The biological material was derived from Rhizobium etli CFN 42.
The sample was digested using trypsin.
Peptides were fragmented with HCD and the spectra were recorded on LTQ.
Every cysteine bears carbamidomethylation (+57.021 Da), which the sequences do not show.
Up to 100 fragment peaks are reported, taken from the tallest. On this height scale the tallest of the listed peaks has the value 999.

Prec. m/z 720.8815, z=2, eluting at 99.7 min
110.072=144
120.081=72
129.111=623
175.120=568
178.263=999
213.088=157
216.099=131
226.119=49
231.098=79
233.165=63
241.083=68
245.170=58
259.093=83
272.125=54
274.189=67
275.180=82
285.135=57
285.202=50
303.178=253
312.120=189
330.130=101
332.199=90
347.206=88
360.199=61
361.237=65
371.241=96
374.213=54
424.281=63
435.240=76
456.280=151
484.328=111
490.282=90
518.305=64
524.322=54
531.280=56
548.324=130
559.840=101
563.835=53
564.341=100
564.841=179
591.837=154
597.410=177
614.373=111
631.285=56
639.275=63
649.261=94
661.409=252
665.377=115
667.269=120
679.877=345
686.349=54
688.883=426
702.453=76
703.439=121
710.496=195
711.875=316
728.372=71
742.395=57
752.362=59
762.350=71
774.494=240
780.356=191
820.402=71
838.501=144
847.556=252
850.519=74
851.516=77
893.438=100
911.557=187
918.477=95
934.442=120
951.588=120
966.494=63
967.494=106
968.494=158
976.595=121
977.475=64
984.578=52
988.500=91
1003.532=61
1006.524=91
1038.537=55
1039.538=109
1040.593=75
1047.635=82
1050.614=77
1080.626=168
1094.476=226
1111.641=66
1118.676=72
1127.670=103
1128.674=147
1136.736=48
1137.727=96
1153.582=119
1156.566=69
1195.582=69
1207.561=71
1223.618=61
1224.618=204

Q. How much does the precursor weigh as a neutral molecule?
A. Neutral mass = 2 × (m/z − 1.00728) = 1439.748 Da.

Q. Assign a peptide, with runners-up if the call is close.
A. EEAAEHLLLIM[+15.9949]R
Certainty: confident, 99%

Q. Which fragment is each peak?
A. y1 175.120; p-CH4SO++ 688.883; p-H2O++ 711.875; y5 661.409; y7-CH4SO 847.556; y6 774.494; y6-CH4SO 710.496; b7 780.356; b3-H2O 312.120; y7 911.557; y5-CH4SO 597.410; y10++ 591.837; y7++ 456.280; H immonium 110.072; y4 548.324; y8-CH4SO 976.595; b6 667.269; y4-CH4SO 484.328; b3 330.130; y10-CH4SO++ 559.840; b8 893.438; y3-CH4SO 371.241; b6-H2O 649.261; b9 1006.524; b2 259.093; y9-CH4SO 1047.635; a2 231.098; y3 435.240; y8 1040.593; y10-CH4SO 1118.676; b7-H2O 762.350; b2-H2O 241.083; y9 1111.641; y7-CH4SO++ 424.281; a6 639.275; a7 752.362; internal-LIM[+15.9949] 374.213; internal-EAA 272.125

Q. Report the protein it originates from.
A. Thioredoxin (trxA2, Q2K362), residues 272 to 283.

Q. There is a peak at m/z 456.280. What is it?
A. The signal at m/z 456.280 is annotated y7++: the last 7 residues (HLLLIMR), charge 2+.

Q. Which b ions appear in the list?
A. b2, b3, b6, b7, b8 and b9.

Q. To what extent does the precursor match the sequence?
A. Calculation gives m/z 720.8794, hence an error of +2.9 ppm.